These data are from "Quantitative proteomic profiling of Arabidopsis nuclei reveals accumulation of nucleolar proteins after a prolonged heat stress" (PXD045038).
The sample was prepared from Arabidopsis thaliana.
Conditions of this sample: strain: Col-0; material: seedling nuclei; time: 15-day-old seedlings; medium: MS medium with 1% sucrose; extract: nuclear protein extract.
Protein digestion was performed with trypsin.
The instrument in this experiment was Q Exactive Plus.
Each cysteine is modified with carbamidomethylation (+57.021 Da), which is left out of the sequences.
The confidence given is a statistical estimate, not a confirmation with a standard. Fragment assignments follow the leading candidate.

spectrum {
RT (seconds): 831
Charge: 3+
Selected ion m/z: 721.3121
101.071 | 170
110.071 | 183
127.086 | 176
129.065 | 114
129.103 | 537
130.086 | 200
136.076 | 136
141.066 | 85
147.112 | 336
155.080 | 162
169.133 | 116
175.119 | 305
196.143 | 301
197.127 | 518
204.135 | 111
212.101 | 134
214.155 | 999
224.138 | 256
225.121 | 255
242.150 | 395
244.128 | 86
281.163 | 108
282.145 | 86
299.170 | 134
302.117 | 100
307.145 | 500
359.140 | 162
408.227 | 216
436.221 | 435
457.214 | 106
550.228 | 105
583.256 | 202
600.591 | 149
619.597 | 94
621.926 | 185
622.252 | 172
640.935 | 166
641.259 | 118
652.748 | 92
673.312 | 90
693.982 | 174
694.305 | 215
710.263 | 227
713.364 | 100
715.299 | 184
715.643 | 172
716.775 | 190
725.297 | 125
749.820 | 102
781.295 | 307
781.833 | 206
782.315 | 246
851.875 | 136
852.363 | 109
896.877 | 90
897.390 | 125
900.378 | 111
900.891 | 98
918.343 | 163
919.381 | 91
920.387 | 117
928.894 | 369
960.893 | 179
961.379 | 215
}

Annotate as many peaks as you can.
{"a(1)": 101.07, "imm H": 110.07, "internal GP-CO": 127.09, "y(1)-H2O": 129.10, "y(1)-NH3": 130.09, "y(1)": 147.11, "internal GP": 155.08, "internal GPG": 212.10, "a(2)": 214.16, "b(2)-H2O": 224.14, "b(2)-NH3": 225.12, "b(2)": 242.15, "b(3)-H2O": 281.16, "b(3)-NH3": 282.15, "b(3)": 299.17, "internal PGM[+15.9949]": 302.12, "y(2)": 307.15, "internal GPGM[+15.9949]": 359.14, "b(5)-NH3": 436.22, "y(4)": 550.23, "b(6)-NH3": 583.26, "y(15)+++": 621.93, "y(16)+++": 640.94, "y(10)-NH3++": 652.75, "y(5)": 710.26, "b(7)": 713.36, "prec-H2O+++": 715.30, "prec-NH3+++": 715.64, "y(11)-NH3++": 716.78, "y(11)++": 725.30, "y(6)": 781.30, "y(12)++": 781.83, "y(7)": 918.34, "b(16)-H2O++": 919.38, "y(16)-CH4SO++": 928.89, "y(16)++": 960.89}

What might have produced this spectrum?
{"QLGPGM[+15.9949]IQQM[+15.9949]QHACNECK": "firm, 99%"}